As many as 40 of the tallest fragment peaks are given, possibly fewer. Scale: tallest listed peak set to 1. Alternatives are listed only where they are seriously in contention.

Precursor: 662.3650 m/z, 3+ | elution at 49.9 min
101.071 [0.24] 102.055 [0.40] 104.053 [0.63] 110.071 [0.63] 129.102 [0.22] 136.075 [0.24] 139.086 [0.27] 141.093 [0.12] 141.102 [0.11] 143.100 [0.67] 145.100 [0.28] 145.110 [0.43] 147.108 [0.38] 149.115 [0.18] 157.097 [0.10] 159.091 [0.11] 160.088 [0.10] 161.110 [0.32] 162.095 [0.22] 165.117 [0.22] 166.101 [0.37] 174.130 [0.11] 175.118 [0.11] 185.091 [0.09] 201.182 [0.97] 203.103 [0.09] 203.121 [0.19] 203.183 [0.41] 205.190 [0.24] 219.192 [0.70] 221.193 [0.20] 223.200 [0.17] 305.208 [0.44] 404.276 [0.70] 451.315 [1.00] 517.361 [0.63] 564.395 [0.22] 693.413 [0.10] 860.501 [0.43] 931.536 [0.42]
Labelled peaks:
imm Q 101.07
imm E 102.06
imm M 104.05
intact tag 305.21
b_1+ 404.28
y_1+ 451.32
b_2+ 517.36
y_3+ 693.41
b_5+ 860.50
b_6+ 931.54
First choice: [iTRAQ8plex]-VLIDDAMTENQK[iTRAQ8plex]
Chance of being right: 99%
Calculated mass: 1984.0761 Da
Precursor error: -1.4 ppm
Explained intensity: 37%
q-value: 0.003
Source protein: serine--tRNA ligase (SerRS, Q9VQL1)
Position in protein: 110-121
Protein's organism: Drosophila melanogaster
Observed mass: 1984.073 Da
Residues the ladder does not order: I3-D5, M7-E9, N10-Q11

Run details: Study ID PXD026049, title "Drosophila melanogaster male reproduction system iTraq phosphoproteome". This sample is of Drosophila melanogaster origin. Proteins were cut into peptides with trypsin. Instrument used: Q Exactive HF. Fragmentation used: HCD.